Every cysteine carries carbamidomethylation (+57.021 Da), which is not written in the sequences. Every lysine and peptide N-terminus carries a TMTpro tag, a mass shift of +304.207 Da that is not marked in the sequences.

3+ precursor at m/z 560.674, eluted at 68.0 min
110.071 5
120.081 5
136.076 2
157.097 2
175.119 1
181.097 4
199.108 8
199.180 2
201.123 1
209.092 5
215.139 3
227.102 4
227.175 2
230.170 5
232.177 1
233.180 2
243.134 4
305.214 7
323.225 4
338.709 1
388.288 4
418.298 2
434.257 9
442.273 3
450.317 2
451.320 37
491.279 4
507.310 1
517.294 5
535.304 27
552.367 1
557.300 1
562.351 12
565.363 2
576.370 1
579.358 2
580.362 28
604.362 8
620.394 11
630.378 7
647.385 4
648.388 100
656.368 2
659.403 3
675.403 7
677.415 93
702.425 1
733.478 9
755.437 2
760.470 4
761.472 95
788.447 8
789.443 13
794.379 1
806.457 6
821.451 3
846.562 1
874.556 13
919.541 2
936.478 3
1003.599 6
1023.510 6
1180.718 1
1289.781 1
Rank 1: ETLIIEPEK [0.99]
Chemical formula: C64[13C]14H132N12[15N]4O23; Cleavages seen: 8 of 8; Source protein: Protein phosphatase 1 regulatory subunit 12A (Ppp1r12a, Q10728); Observed mass: 1679.000 Da
Peak identities:
110.071 5 ?
120.081 5 ?
136.076 2 ?
157.097 2 ?
175.119 1 ?
181.097 4 ?
199.108 8 internal EP-CO
199.180 2 internal LI-CO
201.123 1 ?
209.092 5 internal EP-H2O
215.139 3 internal TL
227.102 4 internal EP
227.175 2 internal LI
230.170 5 ?
232.177 1 ?
233.180 2 ?
243.134 4 internal IE
305.214 7 cleaved tag
323.225 4 ?
338.709 1 ?
388.288 4 ?
418.298 2 ?
434.257 9 b1
442.273 3 ?
450.317 2 ?
451.320 37 y1
491.279 4 ?
507.310 1 a2
517.294 5 b2-H2O
535.304 27 b2
552.367 1 ?
557.300 1 ?
562.351 12 y2-H2O
565.363 2 ?
576.370 1 ?
579.358 2 ?
580.362 28 y2
604.362 8 ?
620.394 11 a3
630.378 7 b3-H2O
647.385 4 ?
648.388 100 b3
656.368 2 ?
659.403 3 y3-H2O
675.403 7 ?
677.415 93 y3
702.425 1 ?
733.478 9 a4
755.437 2 ?
760.470 4 ?
761.472 95 b4
788.447 8 y4-H2O
789.443 13 ?
794.379 1 ?
806.457 6 y4
821.451 3 ?
846.562 1 a5
874.556 13 b5
919.541 2 y5
936.478 3 ?
1003.599 6 b6
1023.510 6 ?
1180.718 1 ?
1289.781 1 ?

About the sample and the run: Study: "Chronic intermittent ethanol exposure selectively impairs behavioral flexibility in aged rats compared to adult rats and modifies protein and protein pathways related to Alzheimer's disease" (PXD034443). The biological material was derived from Rattus norvegicus. The sample: material: hippocampus; time: young adult (8 weeks old at start); tmt mix: ethanol gavage and water gavage rats; fraction: 21. The protein sample was treated with trypsin for digestion. For these measurements the instrument was Q Exactive HF.